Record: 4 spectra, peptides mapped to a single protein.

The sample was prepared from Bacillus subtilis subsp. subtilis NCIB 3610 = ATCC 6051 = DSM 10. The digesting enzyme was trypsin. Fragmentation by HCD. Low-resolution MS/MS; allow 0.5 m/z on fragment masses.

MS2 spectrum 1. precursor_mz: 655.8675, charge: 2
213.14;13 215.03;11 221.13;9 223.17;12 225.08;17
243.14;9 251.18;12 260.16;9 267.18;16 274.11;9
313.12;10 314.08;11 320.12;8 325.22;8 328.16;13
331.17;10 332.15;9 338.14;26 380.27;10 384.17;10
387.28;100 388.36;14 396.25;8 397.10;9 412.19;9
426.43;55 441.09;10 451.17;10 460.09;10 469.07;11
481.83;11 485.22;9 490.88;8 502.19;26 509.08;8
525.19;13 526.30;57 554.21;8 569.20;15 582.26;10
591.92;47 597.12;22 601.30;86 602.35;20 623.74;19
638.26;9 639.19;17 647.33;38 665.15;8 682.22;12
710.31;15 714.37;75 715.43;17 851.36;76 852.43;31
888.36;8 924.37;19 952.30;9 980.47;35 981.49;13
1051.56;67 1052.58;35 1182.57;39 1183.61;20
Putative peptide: KMAEHIVDLVR
Chance of being right: 99%
Peak annotations: b2-NH3 (243.14), b2 (260.16), y2 (274.11), b3-H2O (313.12), b3-NH3 (314.08), b3 (331.17), y3 (387.28), y3 M+1 (388.36), b7-H2O^2+ (396.25), y7^2+ (426.43), b4 (460.09), y4-NH3 (485.22), y8^2+ (490.88), y4 (502.19), y9^2+ (526.30), a5 or b10^2+ (569.20), y10^2+ (591.92), b5 (597.12), y5 (601.30), y5 M+1 (602.35), prec-H2O^2+ (647.33), b6 (710.31), y6 (714.37), y6 M+1 (715.43), y7 (851.36), y7 M+1 (852.43), b8 (924.37), y8 (980.47), y8 M+1 (981.49), y9 (1051.56), y9 M+1 (1052.58), y10 (1182.57), y10 M+1 (1183.61)

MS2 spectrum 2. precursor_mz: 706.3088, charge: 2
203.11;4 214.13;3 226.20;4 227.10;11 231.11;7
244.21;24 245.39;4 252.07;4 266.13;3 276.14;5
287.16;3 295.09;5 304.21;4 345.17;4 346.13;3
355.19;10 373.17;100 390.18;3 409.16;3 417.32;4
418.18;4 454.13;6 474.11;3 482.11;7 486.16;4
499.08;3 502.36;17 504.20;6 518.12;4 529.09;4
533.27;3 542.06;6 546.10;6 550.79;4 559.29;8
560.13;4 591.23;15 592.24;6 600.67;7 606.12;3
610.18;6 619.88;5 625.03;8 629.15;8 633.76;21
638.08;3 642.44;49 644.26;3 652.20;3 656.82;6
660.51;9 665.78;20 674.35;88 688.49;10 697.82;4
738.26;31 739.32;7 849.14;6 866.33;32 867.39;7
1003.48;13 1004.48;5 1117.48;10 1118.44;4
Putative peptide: M[+15.9949]M[+15.9949]NHQFSSLER
Chance of being right: 99%
Peak annotations: b2 (295.09), y2 (304.21), b3 (409.16), y3 (417.32), y4-H2O (486.16), y8^2+ (502.36), y4 (504.20), a4 (518.12), b4-NH3 (529.09), b4 (546.10), y9^2+ (559.29), y5 (591.23), y5 M+1 (592.24), b5 (674.35), y6 (738.26), y6 M+1 (739.32), y7 (866.33), y7 M+1 (867.39), y8 (1003.48), y8 M+1 (1004.48), y9 (1117.48), y9 M+1 (1118.44)

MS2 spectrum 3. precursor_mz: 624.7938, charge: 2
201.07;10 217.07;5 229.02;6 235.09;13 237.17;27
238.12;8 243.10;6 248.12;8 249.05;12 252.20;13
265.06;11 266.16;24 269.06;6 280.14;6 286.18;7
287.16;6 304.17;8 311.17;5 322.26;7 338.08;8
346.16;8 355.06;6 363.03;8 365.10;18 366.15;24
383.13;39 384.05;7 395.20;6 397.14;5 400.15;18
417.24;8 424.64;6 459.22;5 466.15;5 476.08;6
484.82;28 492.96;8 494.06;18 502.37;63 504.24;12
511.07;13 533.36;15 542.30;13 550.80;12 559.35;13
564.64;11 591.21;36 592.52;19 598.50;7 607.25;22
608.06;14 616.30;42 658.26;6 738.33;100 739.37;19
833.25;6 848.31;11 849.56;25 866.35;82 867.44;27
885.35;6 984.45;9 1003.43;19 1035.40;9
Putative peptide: MNHQFSSLER
Chance of being right: 99%
Peak annotations: b2-NH3 (229.02), y2-H2O (286.18), y2 (304.17), a3 (355.06), b3-H2O (365.10), b3-NH3 (366.15), b3 (383.13), b3 M+1 (384.05), y3-NH3 (400.15), y3 (417.24), y7-H2O^2+ (424.64), b4-NH3 (494.06), y8^2+ (502.37), y4 (504.24), b4 (511.07), y9^2+ (559.35), y5 (591.21), b5 (658.26), y6 (738.33), y6 M+1 (739.37), y7 (866.35), y7 M+1 (867.44), y8 (1003.43)

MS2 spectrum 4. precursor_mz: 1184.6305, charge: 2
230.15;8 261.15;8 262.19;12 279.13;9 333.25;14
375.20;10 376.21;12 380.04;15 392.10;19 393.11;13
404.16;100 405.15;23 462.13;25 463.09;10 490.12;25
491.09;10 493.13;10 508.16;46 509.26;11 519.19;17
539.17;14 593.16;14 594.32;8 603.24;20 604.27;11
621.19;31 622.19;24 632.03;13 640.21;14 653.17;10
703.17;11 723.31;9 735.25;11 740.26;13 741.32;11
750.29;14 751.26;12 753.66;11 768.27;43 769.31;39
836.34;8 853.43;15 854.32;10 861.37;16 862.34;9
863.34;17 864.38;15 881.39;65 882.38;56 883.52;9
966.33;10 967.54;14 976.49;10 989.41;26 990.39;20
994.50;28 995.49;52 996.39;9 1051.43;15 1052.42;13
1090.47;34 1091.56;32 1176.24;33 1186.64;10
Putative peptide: KTYDLFIIGGGITGAGTALDAASR
Chance of being right: 99%
Peak annotations: b2 (230.15), y2 (262.19), y3 (333.25), b3-H2O (375.20), b3-NH3 (376.21), b3 (393.11), y4 (404.16), y4 M+1 (405.15), b4-H2O (490.12), b4 (508.16), b4 M+1 (509.26), y5 (519.19), a5 or y13-H2O^2+ (593.16), b5-H2O (603.24), b5 (621.19), y7 (703.17), a6 (740.26), b6-H2O (750.29), b6 (768.27), a7 (853.43), y9 (861.37), y9 M+1 (862.34), b7-H2O (863.34), b7 (881.39), b8-H2O (976.49), y11 (989.41), y11 M+1 (990.39), b8 (994.50), b9 (1051.43), y12 (1090.47)

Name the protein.
Aerobic glycerol-3-phosphate dehydrogenase (glpD, P18158).

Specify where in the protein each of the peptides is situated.
MMNHQFSSLER (1-11), MNHQFSSLER (2-11), KTYDLFIIGGGITGAGTALDAASR (21-44), KMAEHIVDLVR (382-392).

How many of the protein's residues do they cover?
The protein has 555 residues and they cover 46 of them (8%).